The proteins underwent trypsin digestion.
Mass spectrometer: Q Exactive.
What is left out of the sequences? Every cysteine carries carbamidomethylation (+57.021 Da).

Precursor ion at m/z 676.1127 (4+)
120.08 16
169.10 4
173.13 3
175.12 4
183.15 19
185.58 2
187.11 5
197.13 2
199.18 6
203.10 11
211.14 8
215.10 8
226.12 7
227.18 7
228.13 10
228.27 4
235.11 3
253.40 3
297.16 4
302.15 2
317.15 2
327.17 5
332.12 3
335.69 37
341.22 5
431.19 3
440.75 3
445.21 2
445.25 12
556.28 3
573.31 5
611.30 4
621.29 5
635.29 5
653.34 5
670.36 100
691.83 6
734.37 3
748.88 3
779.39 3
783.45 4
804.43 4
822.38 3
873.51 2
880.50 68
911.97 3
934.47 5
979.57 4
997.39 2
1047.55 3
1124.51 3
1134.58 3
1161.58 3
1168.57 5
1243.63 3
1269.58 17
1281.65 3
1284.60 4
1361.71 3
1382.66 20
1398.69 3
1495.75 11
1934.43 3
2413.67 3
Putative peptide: VDFSLSSDRDFILLNVPIPQAQAR [90%]
Modified residues: none
Formula: C121H193N33O37
Calculated mass: 2700.4235 Da
Backbone bonds with an ion: 11 of 23
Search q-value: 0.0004
Observed mass: 2700.422 Da
Peak assignments: 120.08: imm. F, 175.12: y1, 183.15: int PI-CO, 187.11: a2, 197.13: int VP, 199.18: int IL-CO, 211.14: int PI, 215.10: b2, 226.12: int PQ, 227.18: int IL, 228.13: int LN, 235.11: int FS, 297.16: int PQA, 327.17: y6-NH3^2, 335.69: y6^2, 341.22: int LLN, 431.19: b4-H2O, 440.75: y8^2, 445.25: y4, 556.28: y5-NH3, 573.31: y5, 635.29: b11^2, 653.34: y6-NH3, 670.36: y6, 691.83: b12^2, 783.45: y7, 880.50: y8, 979.57: y9, 1269.58: b11, 1382.66: b12, 1495.75: b13